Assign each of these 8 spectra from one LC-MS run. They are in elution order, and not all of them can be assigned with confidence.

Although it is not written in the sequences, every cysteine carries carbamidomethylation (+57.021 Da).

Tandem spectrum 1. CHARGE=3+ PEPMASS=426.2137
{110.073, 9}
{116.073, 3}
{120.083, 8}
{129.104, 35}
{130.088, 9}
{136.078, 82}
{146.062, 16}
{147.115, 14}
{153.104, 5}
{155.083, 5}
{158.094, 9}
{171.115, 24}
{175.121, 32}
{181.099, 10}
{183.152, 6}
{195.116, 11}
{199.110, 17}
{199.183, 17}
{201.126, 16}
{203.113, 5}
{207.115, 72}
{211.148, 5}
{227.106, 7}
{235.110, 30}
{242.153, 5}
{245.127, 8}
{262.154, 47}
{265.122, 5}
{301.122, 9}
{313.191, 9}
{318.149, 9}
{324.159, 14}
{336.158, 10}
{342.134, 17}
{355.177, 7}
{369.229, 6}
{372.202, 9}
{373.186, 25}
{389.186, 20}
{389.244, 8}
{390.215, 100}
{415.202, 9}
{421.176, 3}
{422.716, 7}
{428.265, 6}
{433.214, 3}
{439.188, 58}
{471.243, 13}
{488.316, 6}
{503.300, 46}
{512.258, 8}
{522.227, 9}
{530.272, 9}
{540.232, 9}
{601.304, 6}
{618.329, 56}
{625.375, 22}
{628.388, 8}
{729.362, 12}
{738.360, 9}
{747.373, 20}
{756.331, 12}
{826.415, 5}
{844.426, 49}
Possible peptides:
- AYTPPEDLQSR (high, 99%)
PTMs: none
Order not fixed by the main ion series: A1-Y2
Labelled peaks: immonium Y at 136.078; y1-NH3 at 158.094; int TP-CO at 171.115; y1 at 175.121; int TP-H2O at 181.099; int PP at 195.116; int TP at 199.110; a2 at 207.115; int PE at 227.106; b2 at 235.110; int LQ at 242.153; y2-NH3 at 245.127; y2 at 262.154; int YT at 265.122; b3-H2O at 318.149; int PPE at 324.159; b3 at 336.158; int PED at 342.134; y3-H2O at 372.202; y3-NH3 at 373.186; y3 at 390.215; b4-H2O at 415.202; y7++ at 422.716; b4 at 433.214; int PPED at 439.188; y8++ at 471.243; y4 at 503.300; b5-H2O at 512.258; b5 at 530.272; y5-NH3 at 601.304; y5 at 618.329; y6-H2O at 729.362; y6 at 747.373; b7-H2O at 756.331; y7-H2O at 826.415; y7 at 844.426

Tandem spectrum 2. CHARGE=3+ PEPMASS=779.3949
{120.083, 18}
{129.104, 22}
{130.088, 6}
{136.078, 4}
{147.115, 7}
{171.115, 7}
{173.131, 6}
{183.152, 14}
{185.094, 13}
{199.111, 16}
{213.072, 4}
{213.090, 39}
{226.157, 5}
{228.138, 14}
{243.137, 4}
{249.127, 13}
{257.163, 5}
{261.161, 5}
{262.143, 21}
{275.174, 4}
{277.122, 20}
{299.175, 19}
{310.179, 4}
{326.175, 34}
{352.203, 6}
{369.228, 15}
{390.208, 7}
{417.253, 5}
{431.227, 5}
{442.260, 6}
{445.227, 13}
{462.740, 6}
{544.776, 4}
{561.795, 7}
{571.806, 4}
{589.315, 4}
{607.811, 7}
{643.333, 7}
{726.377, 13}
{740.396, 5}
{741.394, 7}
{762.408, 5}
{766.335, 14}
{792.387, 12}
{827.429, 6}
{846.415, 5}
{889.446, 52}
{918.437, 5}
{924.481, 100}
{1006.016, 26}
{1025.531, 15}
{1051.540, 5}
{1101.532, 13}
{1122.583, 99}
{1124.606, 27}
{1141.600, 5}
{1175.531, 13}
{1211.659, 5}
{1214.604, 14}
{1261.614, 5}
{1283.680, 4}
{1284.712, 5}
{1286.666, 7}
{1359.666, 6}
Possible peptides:
- IPDPPKHEHYPTPSGWQPPR (fairly high, 90%)
PTMs: none
Order not fixed by the main ion series: I1-D3, P4-H9, G15-Q17, P18-R20
Labelled peaks: immonium Y at 136.078; int PT-CO at 171.115; a2 at 183.152; int PS at 185.094; int PT at 199.111; int PD at 213.090; int PK at 226.157; b3 at 326.175; y3-NH3 at 352.203; y3 at 369.228; y8++ at 462.740; y10++ at 561.795; int PPKHE at 589.315; b10++ at 607.811; y11++ at 643.333; int PPKHEH at 726.377; y6 at 740.396; int PKHEHY at 792.387; y7 at 827.429; y8 at 924.481; y17++ at 1006.016; y9 at 1025.531; b9 at 1051.540; y10 at 1122.583; b10 at 1214.604

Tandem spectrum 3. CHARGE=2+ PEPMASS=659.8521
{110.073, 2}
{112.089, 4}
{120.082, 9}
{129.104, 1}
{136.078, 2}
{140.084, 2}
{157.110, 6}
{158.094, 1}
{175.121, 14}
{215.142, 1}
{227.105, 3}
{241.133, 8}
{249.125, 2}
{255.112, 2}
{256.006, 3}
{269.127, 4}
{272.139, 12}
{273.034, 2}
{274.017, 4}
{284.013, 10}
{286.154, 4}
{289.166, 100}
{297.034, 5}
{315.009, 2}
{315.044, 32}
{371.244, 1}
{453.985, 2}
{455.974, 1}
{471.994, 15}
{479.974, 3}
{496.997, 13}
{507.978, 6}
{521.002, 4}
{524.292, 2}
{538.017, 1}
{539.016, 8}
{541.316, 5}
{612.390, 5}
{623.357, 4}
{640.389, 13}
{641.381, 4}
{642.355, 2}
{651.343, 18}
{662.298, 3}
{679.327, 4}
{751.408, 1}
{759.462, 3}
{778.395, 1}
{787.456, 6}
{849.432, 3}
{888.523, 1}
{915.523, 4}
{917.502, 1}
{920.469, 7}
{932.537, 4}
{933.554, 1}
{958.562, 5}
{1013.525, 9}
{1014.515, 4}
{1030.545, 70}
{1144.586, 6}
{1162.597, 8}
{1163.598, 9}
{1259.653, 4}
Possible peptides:
- REIAAVFQDNR (high, 99%)
PTMs: none
Order not fixed by the main ion series: none
Labelled peaks: immonium R-NH3 at 112.089; immonium F at 120.082; y1-H2O at 157.110; y1-NH3 at 158.094; y1 at 175.121; b2-NH3 at 269.127; y2-NH3 at 272.139; b2 at 286.154; y2 at 289.166; a3 at 371.244; b5-NH3 at 524.292; b5 at 541.316; a6 at 612.390; b6-NH3 at 623.357; b6 at 640.389; precursor-NH3++ at 651.343; y5-NH3 at 662.298; y5 at 679.327; a7 at 759.462; y6 at 778.395; b7 at 787.456; y7 at 849.432; b8 at 915.523; y8 at 920.469; b9-NH3 at 1013.525; b9 at 1030.545; b10 at 1144.586; y10 at 1162.597; y10 isotope at 1163.598

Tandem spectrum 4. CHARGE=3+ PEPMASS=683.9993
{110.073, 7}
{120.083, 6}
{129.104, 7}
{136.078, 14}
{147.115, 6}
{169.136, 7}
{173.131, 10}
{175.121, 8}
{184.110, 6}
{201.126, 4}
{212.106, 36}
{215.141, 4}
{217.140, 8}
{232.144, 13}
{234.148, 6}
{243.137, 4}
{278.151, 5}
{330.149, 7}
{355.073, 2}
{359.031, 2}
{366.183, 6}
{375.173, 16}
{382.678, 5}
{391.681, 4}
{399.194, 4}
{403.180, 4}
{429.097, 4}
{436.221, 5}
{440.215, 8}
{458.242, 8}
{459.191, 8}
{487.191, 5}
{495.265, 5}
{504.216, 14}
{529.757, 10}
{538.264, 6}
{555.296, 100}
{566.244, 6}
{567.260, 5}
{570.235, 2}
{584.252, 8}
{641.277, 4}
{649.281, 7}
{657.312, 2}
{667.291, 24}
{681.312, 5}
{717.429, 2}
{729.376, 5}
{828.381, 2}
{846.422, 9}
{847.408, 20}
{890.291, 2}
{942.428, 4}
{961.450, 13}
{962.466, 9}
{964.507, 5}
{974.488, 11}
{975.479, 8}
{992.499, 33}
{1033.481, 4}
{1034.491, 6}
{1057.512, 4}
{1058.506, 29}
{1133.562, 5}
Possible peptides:
- EGPHYTPPIPNYQ(deam)PPEGR (low, 60%)
- EGPHYTPPIPN(deam)YQPPEGR (low, 40%)
Positional isomers that this scan does not fully resolve.
Labelled peaks for the leading candidate: immonium H at 110.073; immonium Y at 136.078; y1 at 175.121; int PN-CO at 184.110; int PN at 212.106; y2 at 232.144; y5++ at 278.151; int PNY at 375.173; b7-H2O++ at 382.678; b7++ at 391.681; b4-H2O at 403.180; y4 at 458.242; int PNYQ(deam) at 504.216; y9++ at 529.757; y5-NH3 at 538.264; y5 at 555.296; b5-H2O at 566.244; b5 at 584.252; b6-H2O at 667.291; y7 at 847.408; y8 at 961.450; a9 at 964.507; b9-H2O at 974.488; b9 at 992.499; y9 at 1058.506

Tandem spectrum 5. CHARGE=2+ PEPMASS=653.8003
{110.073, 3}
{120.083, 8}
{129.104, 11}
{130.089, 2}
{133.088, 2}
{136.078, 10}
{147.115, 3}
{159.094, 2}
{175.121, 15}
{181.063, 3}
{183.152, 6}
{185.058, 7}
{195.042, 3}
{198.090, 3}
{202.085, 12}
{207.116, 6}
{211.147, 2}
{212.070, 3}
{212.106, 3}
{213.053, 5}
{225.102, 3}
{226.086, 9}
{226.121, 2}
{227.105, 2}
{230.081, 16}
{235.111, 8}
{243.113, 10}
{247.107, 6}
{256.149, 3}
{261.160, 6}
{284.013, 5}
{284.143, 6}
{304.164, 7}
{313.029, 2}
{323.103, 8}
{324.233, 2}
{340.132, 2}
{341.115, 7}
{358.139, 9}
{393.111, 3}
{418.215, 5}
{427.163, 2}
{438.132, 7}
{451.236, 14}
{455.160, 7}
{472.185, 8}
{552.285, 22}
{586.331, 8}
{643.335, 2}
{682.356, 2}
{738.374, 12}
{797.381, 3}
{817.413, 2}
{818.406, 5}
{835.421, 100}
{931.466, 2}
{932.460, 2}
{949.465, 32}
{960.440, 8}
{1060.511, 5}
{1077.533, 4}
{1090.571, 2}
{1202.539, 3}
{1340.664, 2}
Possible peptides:
- N(deam)NQNPWTFER (low, 60%)
- NN(deam)QNPWTFER (low, 40%)
Positional isomers that this scan does not fully resolve.
Labelled peaks for the leading candidate: immonium F at 120.083; immonium W at 159.094; y1 at 175.121; a2 at 202.085; b2-H2O at 212.070; int NP at 212.106; b2-NH3 at 213.053; b2 at 230.081; int NQ at 243.113; int PW-CO at 256.149; int PW at 284.143; y2 at 304.164; b3-H2O at 340.132; b3-NH3 at 341.115; b3 at 358.139; y6++ at 418.215; y3 at 451.236; b4-NH3 at 455.160; b4 at 472.185; y4 at 552.285; y5 at 738.374; y6-H2O at 817.413; y6 at 835.421; y7 at 949.465; y8 at 1077.533

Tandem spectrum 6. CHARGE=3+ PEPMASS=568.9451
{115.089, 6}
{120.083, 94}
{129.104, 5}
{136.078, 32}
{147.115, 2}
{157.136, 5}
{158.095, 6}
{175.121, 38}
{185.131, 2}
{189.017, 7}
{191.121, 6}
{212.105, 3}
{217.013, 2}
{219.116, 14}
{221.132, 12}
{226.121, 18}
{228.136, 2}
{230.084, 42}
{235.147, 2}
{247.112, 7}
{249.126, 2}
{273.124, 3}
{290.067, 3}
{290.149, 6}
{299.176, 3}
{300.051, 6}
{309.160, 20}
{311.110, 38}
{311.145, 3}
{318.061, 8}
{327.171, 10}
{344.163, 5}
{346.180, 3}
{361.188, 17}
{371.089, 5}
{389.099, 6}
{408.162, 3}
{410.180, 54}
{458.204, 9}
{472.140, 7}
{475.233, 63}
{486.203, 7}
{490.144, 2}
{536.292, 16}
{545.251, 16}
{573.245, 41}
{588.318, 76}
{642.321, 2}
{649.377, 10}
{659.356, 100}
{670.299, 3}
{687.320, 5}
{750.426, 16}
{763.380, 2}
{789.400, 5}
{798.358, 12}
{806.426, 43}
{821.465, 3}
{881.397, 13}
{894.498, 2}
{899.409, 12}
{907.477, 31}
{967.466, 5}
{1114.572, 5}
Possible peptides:
- YM(ox)VYPQTFALNADR (high, 99%)
PTMs: oxidation on M2
Order not fixed by the main ion series: Y1-M2
Labelled peaks: immonium F at 120.083; immonium Y at 136.078; int AL-CO at 157.136; y1-NH3 at 158.095; y1 at 175.121; int AL at 185.131; int FA-CO at 191.121; int FA at 219.116; int TF-CO at 221.132; int PQ at 226.121; int LN at 228.136; b2-CH4SO at 247.112; int TF at 249.126; y2-NH3 at 273.124; y2 at 290.149; int ALN at 299.176; int PQT-H2O at 309.160; b2 at 311.110; int PQT at 327.171; y3-NH3 at 344.163; b3-CH4SO at 346.180; y3 at 361.188; b3 at 410.180; y4-NH3 at 458.204; y4 at 475.233; a4 at 545.251; b4 at 573.245; y5 at 588.318; y6 at 659.356; b5 at 670.299; y7-NH3 at 789.400; b6 at 798.358; y7 at 806.426; b7-H2O at 881.397; b7 at 899.409; y8 at 907.477; y10-H2O at 1114.572

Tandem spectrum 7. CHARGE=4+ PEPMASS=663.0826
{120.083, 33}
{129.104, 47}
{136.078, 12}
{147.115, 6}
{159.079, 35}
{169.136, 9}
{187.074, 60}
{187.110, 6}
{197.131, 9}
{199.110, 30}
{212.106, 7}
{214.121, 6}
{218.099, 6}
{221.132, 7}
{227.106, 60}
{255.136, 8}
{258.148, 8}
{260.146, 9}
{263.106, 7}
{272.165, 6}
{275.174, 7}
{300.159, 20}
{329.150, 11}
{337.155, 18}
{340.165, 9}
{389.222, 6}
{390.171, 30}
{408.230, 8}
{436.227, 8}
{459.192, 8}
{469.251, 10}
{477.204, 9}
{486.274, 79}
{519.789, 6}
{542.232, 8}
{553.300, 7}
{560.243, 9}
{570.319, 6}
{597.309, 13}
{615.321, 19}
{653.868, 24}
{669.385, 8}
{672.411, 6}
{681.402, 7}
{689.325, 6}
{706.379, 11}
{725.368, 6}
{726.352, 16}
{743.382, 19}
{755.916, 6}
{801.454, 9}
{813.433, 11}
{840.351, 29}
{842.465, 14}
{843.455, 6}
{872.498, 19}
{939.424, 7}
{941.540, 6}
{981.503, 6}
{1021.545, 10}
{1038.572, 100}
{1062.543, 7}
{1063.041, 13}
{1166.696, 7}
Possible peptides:
- DALPEYSTFDVNMKPVVQEPNQK (high, 99%)
PTMs: none
Order not fixed by the main ion series: D1-A2, P4-E5, S7-F9, N12-K14, P15-V17
Labelled peaks: immonium F at 120.083; y1-H2O at 129.104; immonium Y at 136.078; y1 at 147.115; a2 at 159.079; int PV-CO at 169.136; b2 at 187.074; int PV at 197.131; int PE-CO at 199.110; int PN at 212.106; int VN at 214.121; int PE at 227.106; y2-NH3 at 258.148; int MK at 260.146; int FD at 263.106; a3 at 272.165; y2 at 275.174; b3 at 300.159; int DVN at 329.150; int PNQ at 340.165; y3 at 389.222; int PEY at 390.171; y4-NH3 at 469.251; int PEYS at 477.204; y4 at 486.274; y9++ at 519.789; y5-H2O at 597.309; y5 at 615.321; b6 at 689.325; y12++ at 706.379; y6-H2O at 725.368; y6-NH3 at 726.352; y6 at 743.382; y13++ at 755.916; y14++ at 813.433; y9-NH3 at 1021.545; y9 at 1038.572; y18++ at 1062.543; y18++ isotope at 1063.041

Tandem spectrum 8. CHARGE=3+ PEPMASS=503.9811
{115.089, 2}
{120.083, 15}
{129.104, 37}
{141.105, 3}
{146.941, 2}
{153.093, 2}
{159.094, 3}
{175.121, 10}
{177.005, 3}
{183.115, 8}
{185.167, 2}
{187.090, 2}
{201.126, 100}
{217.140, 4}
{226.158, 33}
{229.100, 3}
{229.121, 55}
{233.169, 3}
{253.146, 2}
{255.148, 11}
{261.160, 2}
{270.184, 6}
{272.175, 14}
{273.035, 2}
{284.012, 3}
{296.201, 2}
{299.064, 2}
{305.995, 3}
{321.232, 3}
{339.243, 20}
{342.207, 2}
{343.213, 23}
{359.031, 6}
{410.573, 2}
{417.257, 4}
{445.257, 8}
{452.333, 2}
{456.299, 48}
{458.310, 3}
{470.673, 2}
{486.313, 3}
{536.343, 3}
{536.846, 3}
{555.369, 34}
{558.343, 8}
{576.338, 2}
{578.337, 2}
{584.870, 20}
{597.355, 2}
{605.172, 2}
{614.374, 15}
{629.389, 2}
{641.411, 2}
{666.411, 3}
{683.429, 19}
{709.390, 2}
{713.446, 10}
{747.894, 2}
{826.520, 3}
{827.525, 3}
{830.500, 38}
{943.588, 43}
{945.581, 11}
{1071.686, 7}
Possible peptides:
- DLIPKLFQVLAPR (high, 99%)
PTMs: none
Order not fixed by the main ion series: D1-L2
Labelled peaks: immonium F at 120.083; y1 at 175.121; a2 at 201.126; int PK at 226.158; b2 at 229.121; y2-NH3 at 255.148; y2 at 272.175; int IPK at 339.243; b3 at 342.207; y3 at 343.213; int LIPK at 452.333; y4 at 456.299; int PKLF at 486.313; y9++ at 536.343; y9++ isotope at 536.846; y5 at 555.369; y10++ at 584.870; int PKLFQ at 614.374; y11++ at 641.411; y6 at 683.429; int PKLFQV at 713.446; y7 at 830.500; y8 at 943.588; y9 at 1071.686

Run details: The sample was taken from Homo sapiens. The proteins were cleaved with trypsin. Frag. method: HCD.